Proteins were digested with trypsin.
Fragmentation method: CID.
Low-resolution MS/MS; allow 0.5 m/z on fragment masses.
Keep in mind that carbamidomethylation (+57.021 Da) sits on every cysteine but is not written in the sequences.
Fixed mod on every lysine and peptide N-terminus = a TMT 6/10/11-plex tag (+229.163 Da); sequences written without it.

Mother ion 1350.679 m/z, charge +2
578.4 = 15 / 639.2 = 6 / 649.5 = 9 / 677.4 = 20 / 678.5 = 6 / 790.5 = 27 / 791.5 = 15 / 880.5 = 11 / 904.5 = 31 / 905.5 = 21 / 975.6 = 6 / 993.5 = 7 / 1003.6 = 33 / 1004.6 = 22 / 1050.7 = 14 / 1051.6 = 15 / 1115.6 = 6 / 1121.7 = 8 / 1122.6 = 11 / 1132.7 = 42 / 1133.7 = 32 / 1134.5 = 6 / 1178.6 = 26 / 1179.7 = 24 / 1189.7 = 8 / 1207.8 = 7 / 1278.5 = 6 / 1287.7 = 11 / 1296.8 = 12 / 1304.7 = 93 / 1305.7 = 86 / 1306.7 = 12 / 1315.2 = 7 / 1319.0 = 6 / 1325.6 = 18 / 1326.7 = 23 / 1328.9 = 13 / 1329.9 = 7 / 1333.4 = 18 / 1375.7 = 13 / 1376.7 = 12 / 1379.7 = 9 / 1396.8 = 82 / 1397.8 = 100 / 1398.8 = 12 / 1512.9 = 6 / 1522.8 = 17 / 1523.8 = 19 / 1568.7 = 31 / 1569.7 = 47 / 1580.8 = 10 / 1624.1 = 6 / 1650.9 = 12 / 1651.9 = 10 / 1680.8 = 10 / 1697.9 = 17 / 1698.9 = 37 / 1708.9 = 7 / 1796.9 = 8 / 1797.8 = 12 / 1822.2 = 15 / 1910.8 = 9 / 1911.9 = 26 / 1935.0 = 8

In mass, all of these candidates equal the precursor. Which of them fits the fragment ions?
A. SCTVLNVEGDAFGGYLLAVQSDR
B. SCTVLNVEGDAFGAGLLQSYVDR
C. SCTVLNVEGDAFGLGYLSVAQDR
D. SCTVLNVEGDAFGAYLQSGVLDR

Chosen: B (SCTVLNVEGDAFGAGLLQSYVDR). Matches among the b and y ions: 18 for A, 23 for B, 18 for C and 20 for D.

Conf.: high, 99%
Annotation: 578.4 is b3; 639.2 is y5; 649.5 is a4; 677.4 is b4; 678.5 is b4 isotope; 790.5 is b5; 791.5 is b5 isotope; 880.5 is y7; 904.5 is b6; 905.5 is b6 isotope; 993.5 is y8; 1003.6 is b7; 1004.6 is b7 isotope; 1050.7 is y9; 1115.6 is b8-NH3; 1121.7 is y10; 1132.7 is b8; 1133.7 is b8 isotope; 1178.6 is y11; 1189.7 is b9; 1287.7 is b10-NH3; 1304.7 is b10; 1305.7 is b10 isotope; 1325.6 is y12; 1375.7 is b11; 1376.7 is b11 isotope; 1379.7 is y13-NH3; 1396.8 is y13; 1522.8 is b12; 1523.8 is b12 isotope; 1568.7 is y15; 1650.9 is b14; 1651.9 is b14 isotope; 1680.8 is y16-NH3; 1697.9 is y16; 1796.9 is y17